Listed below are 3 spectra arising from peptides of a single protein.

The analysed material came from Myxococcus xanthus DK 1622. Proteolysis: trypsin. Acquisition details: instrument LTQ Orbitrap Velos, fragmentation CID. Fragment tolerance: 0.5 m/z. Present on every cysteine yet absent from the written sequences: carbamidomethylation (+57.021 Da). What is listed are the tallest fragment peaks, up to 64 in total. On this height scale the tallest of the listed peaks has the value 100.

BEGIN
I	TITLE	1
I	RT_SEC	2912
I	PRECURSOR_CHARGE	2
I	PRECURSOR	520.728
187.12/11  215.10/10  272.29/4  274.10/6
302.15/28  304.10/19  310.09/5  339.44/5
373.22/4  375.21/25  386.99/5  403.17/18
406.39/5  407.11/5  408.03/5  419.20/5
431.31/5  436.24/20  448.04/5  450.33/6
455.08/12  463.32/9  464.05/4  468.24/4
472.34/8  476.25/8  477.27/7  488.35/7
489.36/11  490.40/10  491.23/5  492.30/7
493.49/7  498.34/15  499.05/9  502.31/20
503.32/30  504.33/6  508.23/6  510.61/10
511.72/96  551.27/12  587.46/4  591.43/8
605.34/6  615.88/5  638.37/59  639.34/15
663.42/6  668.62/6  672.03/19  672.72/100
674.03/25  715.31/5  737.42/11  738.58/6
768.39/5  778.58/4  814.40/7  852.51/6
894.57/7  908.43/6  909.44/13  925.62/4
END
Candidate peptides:
#1 MGDVSDFRN: very strong, 99%
Peak identities:
- 436.24: y3
- 551.27: y4
- 638.37: y5
- 737.42: y6
- 852.51: y7
- 909.44: y8
- 304.10: b3
- 403.17: b4
- 605.34: b6
- 908.43: b8
- 419.20: y3-NH3
- 375.21: a4
- 511.72: p-H2O++
- 639.34: y5 isotope
- 738.58: y6 isotope

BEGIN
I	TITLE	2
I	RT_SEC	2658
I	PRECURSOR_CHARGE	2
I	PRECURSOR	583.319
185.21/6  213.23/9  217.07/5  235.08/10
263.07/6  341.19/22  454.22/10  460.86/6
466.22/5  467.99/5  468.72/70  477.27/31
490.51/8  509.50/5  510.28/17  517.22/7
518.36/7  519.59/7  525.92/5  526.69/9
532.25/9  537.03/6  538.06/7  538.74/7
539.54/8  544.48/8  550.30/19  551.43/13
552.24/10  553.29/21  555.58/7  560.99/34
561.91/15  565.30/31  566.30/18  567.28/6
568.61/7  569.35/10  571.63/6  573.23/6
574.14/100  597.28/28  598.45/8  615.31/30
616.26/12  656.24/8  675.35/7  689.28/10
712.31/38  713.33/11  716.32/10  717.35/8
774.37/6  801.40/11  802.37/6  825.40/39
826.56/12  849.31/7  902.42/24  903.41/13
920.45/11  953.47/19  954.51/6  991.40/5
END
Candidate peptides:
#1 LVQLDSPTHR: very strong, 99%
Peak identities:
- 510.28: y4
- 597.28: y5
- 712.31: y6
- 825.40: y7
- 953.47: y8
- 477.27: y8++
- 526.69: y9++
- 213.23: b2
- 341.19: b3
- 454.22: b4
- 569.35: b5
- 656.24: b6
- 991.40: b9
- 185.21: a2
- 574.14: p-H2O++
- 598.45: y5 isotope
- 713.33: y6 isotope
- 826.56: y7 isotope
- 954.51: y8 isotope

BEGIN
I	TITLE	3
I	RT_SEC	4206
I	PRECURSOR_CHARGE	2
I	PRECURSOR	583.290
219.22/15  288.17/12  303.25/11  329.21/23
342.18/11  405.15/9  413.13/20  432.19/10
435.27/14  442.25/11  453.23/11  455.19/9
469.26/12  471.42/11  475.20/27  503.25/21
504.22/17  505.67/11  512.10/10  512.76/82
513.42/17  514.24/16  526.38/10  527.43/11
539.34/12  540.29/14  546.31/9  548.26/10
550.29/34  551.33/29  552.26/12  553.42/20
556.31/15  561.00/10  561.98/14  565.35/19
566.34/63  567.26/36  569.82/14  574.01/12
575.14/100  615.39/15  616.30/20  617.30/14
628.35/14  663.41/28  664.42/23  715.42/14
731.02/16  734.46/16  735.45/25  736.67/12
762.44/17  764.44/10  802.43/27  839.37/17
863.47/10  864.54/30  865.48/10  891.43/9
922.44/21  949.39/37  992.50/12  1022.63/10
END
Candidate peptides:
#1 AACEAIDFIR: very strong, 99%
Peak identities:
- 288.17: y2
- 435.27: y3
- 550.29: y4
- 663.41: y5
- 734.46: y6
- 863.47: y7
- 303.25: b3
- 432.19: b4
- 503.25: b5
- 616.30: b6
- 575.14: p-NH3++

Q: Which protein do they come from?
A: L-glutamate gamma-semialdehyde dehydrogenase (pruA, Q1CZZ5).

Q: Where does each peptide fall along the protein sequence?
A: AACEAIDFIR (141-150), MGDVSDFRN (358-366), LVQLDSPTHR (413-422).

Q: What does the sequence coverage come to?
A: Residues covered: 29; residues in the protein: 551; coverage: 5%.